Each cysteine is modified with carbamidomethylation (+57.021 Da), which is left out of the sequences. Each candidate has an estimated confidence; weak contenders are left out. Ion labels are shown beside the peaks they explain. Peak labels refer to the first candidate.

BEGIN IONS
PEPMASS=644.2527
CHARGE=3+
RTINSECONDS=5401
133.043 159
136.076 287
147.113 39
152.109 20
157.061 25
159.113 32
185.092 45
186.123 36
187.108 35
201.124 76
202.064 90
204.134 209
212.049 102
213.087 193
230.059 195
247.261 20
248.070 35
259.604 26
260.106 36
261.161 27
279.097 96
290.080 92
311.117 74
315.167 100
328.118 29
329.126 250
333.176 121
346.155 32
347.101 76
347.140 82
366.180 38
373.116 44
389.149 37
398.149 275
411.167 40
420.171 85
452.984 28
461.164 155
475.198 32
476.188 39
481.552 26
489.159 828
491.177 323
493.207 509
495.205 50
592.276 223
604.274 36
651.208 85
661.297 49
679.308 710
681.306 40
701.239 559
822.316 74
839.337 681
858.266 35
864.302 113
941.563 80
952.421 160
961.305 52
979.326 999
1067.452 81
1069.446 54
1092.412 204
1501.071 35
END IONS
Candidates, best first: unassigned
Neutral mass: 1929.736 Da

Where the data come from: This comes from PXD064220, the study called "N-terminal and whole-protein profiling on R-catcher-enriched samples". Biological source: Homo sapiens. Sample details: material: cell line lysate, R-catcher-enriched proteins; treatment: R-catcher pull-down (N-terminal arginylation binder); extract: whole-protein tryptic digest, high-pH RPLC fractionated; fraction: high-pH fraction 04. Proteolysis was carried out with trypsin. Fragmentation was carried out by HCD, with Q Exactive as the instrument.